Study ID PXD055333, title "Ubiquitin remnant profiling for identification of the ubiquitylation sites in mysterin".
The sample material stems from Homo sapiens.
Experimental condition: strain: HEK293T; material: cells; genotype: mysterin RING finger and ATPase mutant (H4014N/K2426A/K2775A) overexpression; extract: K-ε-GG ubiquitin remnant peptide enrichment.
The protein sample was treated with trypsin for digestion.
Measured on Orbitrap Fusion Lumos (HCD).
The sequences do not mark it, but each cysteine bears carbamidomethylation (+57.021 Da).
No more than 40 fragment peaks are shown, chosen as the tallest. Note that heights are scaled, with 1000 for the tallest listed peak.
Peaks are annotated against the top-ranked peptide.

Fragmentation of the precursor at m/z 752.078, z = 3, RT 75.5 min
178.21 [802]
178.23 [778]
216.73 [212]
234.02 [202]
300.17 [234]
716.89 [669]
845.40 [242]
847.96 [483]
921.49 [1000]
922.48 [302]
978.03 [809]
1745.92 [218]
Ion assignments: {"921.49": "y15++", "978.03": "y16++", "716.89": "y12++", "847.96": "y14++", "300.17": "b2"}
Top hit: GK(+114.04)LFYVPQRPYMTLGTLR
Posterior probability: 60%
Also possible: another sequence or form 40%
Neutral mass: 2253.212 Da